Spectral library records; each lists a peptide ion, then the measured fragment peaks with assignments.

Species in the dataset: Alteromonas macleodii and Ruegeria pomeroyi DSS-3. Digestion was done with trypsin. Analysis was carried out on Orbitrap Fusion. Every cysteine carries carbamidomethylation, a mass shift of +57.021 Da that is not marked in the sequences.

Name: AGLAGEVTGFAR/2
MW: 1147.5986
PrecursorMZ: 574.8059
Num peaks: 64
155.081 39
157.133 121 internal LA-CO
158.092 49 y1-NH3
160.079 67
169.133 74
171.113 62 internal GL
173.055 88
175.119 176 y1
183.113 51 internal VT-H2O
185.128 139 internal LA
187.071 48 internal GE
197.128 133
199.071 43
201.123 37 internal VT
205.100 49
213.087 68
214.154 48 a3
216.098 39
228.134 68
229.127 40 y2-NH3
242.149 527 b3
244.092 150
246.156 42 y2
258.108 94 internal AGE
268.165 58
285.192 86 a4
286.140 36 internal GEV
289.161 102
299.171 75 internal GLAG
311.169 37
312.153 58
313.187 68 b4
325.186 33
326.170 44
329.181 64
342.214 59 a5
357.177 67 internal AGEV
370.210 38 b5
450.246 187 y4
462.267 73
471.258 34
517.272 43
534.266 36 y5-NH3
551.293 421 y5
570.363 45
577.293 53
588.307 41
650.361 417 y6
660.343 44
667.413 235
676.360 88
678.359 90
723.379 33
738.452 52
779.404 173 y7
789.445 110
790.449 140
818.413 44 y8-H2O
836.425 999 y8
849.418 53
852.489 43
903.534 32
907.461 671 y9
915.513 40
Certainty: confident

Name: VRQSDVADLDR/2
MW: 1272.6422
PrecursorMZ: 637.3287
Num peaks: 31
152.057 49
154.730 30
157.134 37
158.092 148 y1-NH3
169.097 54
175.105 52
175.119 999 y1
201.123 64
239.150 225 b2-NH3
246.155 43
251.102 146
256.176 88 b2
260.196 199
273.119 67 y2-NH3
279.098 313
329.187 42
378.166 352
386.201 61 y3-NH3
403.229 652 y3
522.333 51
544.280 50
572.266 50 y5-NH3
579.274 71 y10-NH3^2+
586.291 432 b5
589.292 68 y5
628.823 90
688.361 408 y6
871.422 649 b8
890.427 159 y8
1018.474 223 y9
1099.533 340 b10
Certainty: confident

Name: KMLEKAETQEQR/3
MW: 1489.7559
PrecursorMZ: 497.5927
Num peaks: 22
152.058 181
156.965 113
167.119 299
175.120 169 y1
197.128 152
215.122 222
215.141 182 internal LE-CO
217.138 591 internal ML-CO
240.135 551
243.136 136 internal LE
245.133 250 internal ML
303.178 999 y2
491.919 303 precursor-NH3^3+
495.255 568 y8^2+
560.279 601 y4
616.319 278 y10^2+
661.324 981 y5
681.838 527 y11^2+
790.369 838 y6
861.403 995 y7
989.506 287 y8
1118.554 313 y9
Certainty: confident

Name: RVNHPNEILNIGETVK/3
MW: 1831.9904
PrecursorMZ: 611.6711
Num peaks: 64
157.133 46
159.091 67
167.081 48
173.128 54
175.119 70
184.108 50 internal PN-CO
187.071 42 internal GE
203.121 42
212.103 190 internal PN
213.086 52
228.134 87 internal LN
240.148 44
244.092 49 internal NE
246.181 90 y2
254.142 56 b4^2+
270.108 54
337.180 42
341.145 259 internal PNE
345.693 73
347.229 126 y3
359.690 300 b6^2+
370.219 141 b3
409.209 66
410.214 158
415.699 68 b7-NH3^2+
424.212 834 b7^2+
454.230 87 internal PNEI
458.245 128
462.259 49
466.757 145
472.240 44 b8-NH3^2+
476.274 45 y4
479.283 504 a4
480.754 296 b8^2+
490.252 136 b4-NH3
507.279 999 b4
533.293 242 y5
537.296 139 b9^2+
554.256 66
567.322 52
574.831 54
579.312 69
585.805 47 b10-NH3^2+
594.317 261 b10^2+
605.997 54 precursor-NH3^3+
646.378 120 y6
650.857 70 b11^2+
663.865 83 y12^2+
679.370 46 b12^2+
679.872 49 b12^2+ 13C
682.352 68
733.373 53
743.891 50 b13^2+
760.420 280 y7
847.418 110 b7
873.503 377 y8
880.444 47
933.511 57
960.499 51 b8
986.588 113 y9
1049.481 50
1073.580 44 b9
1115.632 77 y10
1229.672 76 y11
Certainty: confident

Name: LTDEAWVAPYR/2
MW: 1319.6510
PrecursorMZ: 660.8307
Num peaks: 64
152.107 96
158.092 56 y1-NH3
159.092 361 imm(W)
169.133 54
170.060 54
175.119 393 y1
187.144 336 a2
197.128 126 b2-H2O
201.087 84 internal EA
207.113 93
215.139 209 b2
217.082 247 internal TD
218.059 261
225.123 81
233.128 56
235.107 55
242.150 367
245.076 250 internal DE
255.146 61
258.123 95 internal AW
272.172 326
289.133 95
312.154 187 b3-H2O
316.113 285 internal DEA
317.127 235
321.155 52 y2-NH3
328.113 52 internal TDE-H2O
330.165 128 b3
346.123 169 internal TDE
355.234 54
357.187 56
357.249 64
399.151 66
401.213 54
417.162 191 internal TDEA
418.209 323 y3-NH3
435.235 472 y3
459.208 67 b4
485.226 52
489.246 143 y4-NH3
506.272 877 y4
512.237 54 b5-H2O
530.245 63 b5
548.282 95
581.304 154
605.340 854 y5
676.341 101
696.330 124
725.321 63
789.425 110
791.419 999 y6
843.398 156
862.456 578 y7
895.426 171
904.451 109
966.463 241
973.488 58 y8-H2O
991.498 281 y8
1003.429 290
1032.510 114
1079.547 253
1106.526 634 y9
1133.557 85
1207.574 196 y10
Certainty: confident